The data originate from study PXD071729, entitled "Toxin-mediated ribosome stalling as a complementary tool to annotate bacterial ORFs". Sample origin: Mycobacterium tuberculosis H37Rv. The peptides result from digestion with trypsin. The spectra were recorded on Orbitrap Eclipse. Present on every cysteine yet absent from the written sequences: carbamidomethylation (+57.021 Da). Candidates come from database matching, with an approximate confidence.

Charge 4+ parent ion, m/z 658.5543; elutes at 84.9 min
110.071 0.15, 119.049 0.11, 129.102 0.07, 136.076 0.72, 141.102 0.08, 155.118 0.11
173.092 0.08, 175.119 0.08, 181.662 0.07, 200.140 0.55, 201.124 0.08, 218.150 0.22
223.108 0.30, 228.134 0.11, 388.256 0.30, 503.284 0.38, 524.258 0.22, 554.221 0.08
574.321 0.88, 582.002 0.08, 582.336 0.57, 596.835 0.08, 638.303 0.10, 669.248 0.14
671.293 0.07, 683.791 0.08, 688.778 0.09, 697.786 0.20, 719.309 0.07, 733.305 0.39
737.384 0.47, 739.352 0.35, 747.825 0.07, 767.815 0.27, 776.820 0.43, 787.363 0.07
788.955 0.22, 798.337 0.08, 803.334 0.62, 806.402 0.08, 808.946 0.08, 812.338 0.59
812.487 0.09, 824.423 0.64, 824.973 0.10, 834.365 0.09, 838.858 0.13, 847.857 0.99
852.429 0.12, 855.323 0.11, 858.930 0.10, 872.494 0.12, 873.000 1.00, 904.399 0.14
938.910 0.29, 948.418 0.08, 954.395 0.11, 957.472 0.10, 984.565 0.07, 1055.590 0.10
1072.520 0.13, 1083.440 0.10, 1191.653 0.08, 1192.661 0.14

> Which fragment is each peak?
218.150 = y2 | 388.256 = y4 | 503.284 = y5 | 574.321 = y6 | 737.384 = y7 | 824.423 = y8 | 554.221 = b5 | 669.248 = b6 | 855.323 = b7 | 954.395 = b8 | 1083.440 = b9 | 697.786 = b12++ | 733.305 = b13++ | 776.820 = b14++ | 812.338 = b15++ | 847.857 = b16++ | 904.399 = b17++ | 129.102 = y1-H2O | 200.140 = y2-H2O | 201.124 = y2-NH3 | 806.402 = y8-H2O | 688.778 = b12-H2O++ | 767.815 = b14-H2O++ | 803.334 = b15-H2O++ | 838.858 = b16-H2O++ | 938.910 = b18-H2O++ | 173.092 = a2 | 110.071 = H immonium | 136.076 = Y immonium

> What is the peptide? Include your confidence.
  AESEHDWVESSHASAALSYADGLAK 99%
Probable second peptide in the scan: M[Oxidation]PTVQVDIGYITNPHDR [z=3] - 175.119 = y1 | 524.258 = y4 | 638.303 = y5 | 739.352 = y6 | 787.363 = b7 | 852.429 = y7 | 957.472 = b9 | 1072.520 = y9